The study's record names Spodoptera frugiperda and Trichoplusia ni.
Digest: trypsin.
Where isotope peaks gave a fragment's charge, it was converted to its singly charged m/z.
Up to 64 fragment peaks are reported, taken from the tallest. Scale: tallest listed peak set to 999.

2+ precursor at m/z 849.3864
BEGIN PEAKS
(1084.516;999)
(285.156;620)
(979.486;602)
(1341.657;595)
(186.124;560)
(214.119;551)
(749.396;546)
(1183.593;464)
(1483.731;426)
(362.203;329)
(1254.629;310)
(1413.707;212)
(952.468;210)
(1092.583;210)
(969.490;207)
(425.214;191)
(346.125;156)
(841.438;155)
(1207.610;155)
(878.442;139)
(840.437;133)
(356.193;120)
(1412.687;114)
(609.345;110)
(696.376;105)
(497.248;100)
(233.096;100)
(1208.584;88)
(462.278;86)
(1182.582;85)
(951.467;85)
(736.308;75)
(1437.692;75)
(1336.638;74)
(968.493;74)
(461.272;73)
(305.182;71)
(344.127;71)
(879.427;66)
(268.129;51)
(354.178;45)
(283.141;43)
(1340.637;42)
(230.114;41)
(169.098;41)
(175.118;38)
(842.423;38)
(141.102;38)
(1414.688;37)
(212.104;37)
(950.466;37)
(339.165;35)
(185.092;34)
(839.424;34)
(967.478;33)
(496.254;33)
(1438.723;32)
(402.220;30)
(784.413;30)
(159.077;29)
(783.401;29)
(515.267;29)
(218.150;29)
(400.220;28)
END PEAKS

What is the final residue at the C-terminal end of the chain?
It is arginine (R).

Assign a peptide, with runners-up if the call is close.
EMTEDITEPVQSYR
Chance of being right: 99%

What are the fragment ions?
y1 (175.118), a2 (233.096), b3-H2O (344.127), int(TED) (346.125), y3 (425.214), y6 (749.396), y7 (878.442), y8 (979.486), y9 (1092.583), y10 (1207.610), y11 (1336.638), y12 (1437.692)

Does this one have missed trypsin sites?
No missed cleavages.